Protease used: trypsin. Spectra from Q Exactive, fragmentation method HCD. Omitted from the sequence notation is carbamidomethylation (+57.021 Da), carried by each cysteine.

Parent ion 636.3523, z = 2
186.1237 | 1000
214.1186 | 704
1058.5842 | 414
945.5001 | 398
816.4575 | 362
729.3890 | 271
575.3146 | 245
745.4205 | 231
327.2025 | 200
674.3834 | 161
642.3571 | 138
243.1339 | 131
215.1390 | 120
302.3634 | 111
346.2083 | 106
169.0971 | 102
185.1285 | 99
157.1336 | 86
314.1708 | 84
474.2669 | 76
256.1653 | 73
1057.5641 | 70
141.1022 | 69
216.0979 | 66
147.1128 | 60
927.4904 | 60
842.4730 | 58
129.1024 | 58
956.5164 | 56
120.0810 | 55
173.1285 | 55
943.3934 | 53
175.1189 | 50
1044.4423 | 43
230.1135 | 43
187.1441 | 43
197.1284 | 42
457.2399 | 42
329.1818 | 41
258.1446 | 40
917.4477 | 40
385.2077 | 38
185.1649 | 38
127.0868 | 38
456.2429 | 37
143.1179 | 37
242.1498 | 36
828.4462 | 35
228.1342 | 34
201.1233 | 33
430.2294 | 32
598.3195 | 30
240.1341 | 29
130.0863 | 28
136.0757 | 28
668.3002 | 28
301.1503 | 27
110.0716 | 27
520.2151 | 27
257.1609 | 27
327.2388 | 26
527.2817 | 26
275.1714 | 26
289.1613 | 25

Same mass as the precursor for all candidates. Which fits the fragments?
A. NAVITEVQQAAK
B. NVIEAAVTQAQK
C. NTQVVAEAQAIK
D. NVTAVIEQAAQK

The answer is NVIEAAVTQAQK, option B. Matched ions (b and y): 1 for A, 15 for B, 2 for C and 5 for D.

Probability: 0.99
Marked peaks:
129.1024 → y1-H2O+
130.0863 → y1-NH3+
147.1128 → y1+
173.1285 → VT-CO internal
186.1237 → a2+
201.1233 → VT internal
214.1186 → b2+
215.1390 → IE-CO internal
230.1135 → TQ internal
242.1498 → AAV internal
243.1339 → IE internal
257.1609 → y2-H2O+
258.1446 → y2-NH3+
275.1714 → y2+
301.1503 → TQA internal
314.1708 → IEA internal
327.2025 → b3+
329.1818 → y3-NH3+
346.2083 → y3+
385.2077 → IEAA internal
456.2429 → b4+
457.2399 → y4-NH3+
474.2669 → y4+
527.2817 → b5+
575.3146 → y5+
598.3195 → b6+
674.3834 → y6+
745.4205 → y7+
816.4575 → y8+
927.4904 → y9-H2O+
945.5001 → y9+
1058.5842 → y10+